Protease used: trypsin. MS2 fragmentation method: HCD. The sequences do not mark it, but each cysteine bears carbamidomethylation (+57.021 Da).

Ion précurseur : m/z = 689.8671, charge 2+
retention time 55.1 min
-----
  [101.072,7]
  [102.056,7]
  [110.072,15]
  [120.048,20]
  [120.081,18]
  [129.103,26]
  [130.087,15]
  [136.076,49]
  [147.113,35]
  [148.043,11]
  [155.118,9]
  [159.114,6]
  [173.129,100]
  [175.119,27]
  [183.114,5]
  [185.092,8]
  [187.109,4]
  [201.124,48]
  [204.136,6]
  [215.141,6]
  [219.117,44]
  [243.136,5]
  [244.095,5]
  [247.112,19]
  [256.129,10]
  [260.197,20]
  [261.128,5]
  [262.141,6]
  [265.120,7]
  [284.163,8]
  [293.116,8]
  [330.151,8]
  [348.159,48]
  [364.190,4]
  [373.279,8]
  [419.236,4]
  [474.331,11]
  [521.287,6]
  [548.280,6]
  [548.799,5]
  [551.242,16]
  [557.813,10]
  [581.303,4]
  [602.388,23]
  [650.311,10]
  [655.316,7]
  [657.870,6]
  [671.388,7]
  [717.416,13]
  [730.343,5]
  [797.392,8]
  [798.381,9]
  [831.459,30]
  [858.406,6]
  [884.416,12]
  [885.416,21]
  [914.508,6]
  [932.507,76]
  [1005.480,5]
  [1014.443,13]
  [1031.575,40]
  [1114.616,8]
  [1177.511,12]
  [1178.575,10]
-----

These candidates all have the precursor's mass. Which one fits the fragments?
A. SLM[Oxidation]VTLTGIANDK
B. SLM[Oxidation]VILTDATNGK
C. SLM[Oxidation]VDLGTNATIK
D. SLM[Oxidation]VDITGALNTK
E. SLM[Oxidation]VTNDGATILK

Candidate E, SLM[Oxidation]VTNDGATILK.

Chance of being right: 0.99
Assigned peaks: 129.103 = y1-H2O; 130.087 = y1-NH3; 147.113 = y1; 173.129 = a2; 183.114 = b2-H2O; 201.124 = b2; 215.141 = internal TI; 219.117 = internal M[Oxidation]V-CO; 244.095 = internal DGA; 247.112 = internal M[Oxidation]V; 260.197 = y2; 261.128 = internal LM[Oxidation]; 284.163 = b3-CH4SO; 330.151 = b3-H2O; 348.159 = b3; 373.279 = y3; 474.331 = y4; 548.280 = b5; 602.388 = y6; 657.870 = parent-CH4SO++; 717.416 = y7; 831.459 = y8; 932.507 = y9; 1031.575 = y10; 1114.616 = y11-CH4SO